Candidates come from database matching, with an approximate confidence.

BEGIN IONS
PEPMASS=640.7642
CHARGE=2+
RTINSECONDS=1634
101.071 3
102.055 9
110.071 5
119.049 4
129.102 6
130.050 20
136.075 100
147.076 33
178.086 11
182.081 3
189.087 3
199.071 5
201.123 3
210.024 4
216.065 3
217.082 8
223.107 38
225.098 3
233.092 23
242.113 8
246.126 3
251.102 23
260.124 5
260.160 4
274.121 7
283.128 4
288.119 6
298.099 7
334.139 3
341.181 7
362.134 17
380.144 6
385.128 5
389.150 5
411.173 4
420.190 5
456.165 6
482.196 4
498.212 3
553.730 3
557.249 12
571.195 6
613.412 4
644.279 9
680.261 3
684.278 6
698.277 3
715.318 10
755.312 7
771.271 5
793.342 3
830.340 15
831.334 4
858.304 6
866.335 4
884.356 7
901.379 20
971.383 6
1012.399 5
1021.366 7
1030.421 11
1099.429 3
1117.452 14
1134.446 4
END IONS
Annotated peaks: 101.071 [immonium Q]; 102.055 [immonium E]; 110.071 [immonium H]; 130.050 [y1-NH3]; 136.075 [immonium Y]; 147.076 [y1]; 189.087 [int SE-CO]; 199.071 [int SE-H2O]; 217.082 [int SE]; 223.107 [a2]; 225.098 [int SH]; 233.092 [b2-H2O]; 246.126 [int C(cam)I-CO]; 251.102 [b2]; 260.160 [y2]; 274.121 [int C(cam)I]; 288.119 [int SEA]; 362.134 [b3-H2O]; 380.144 [b3]; 385.128 [int SHC(cam)]; 420.190 [y3]; 456.165 [int ASHC(cam)]; 498.212 [int SHC(cam)I]; 557.249 [y4]; 644.279 [y5]; 715.318 [y6]; 830.340 [y7]; 884.356 [y8-NH3]; 901.379 [y8]; 1021.366 [b9]; 1030.421 [y9]; 1117.452 [y10]; 1134.446 [b10]
Sequence: YSEADASHC(cam)IQ (confidence 0.99)
Mass error: -0.1 ppm; Measured neutral mass: 1279.514 Da; Peptide ends: one end was not made by the enzyme; Order taken from the database: none

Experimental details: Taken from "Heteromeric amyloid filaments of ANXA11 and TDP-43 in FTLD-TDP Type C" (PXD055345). The analysed material came from Homo sapiens. Recorded for this sample: material: prefrontal cortex, sarkosyl-insoluble filament extract; clinical group: FTLD-TDP type C; extract: sarkosyl-insoluble, chymotrypsin digest; fraction: 1. Proteins were subjected to digestion with chymotrypsin. For these measurements the instrument was Q Exactive Plus and fragmentation was done by HCD.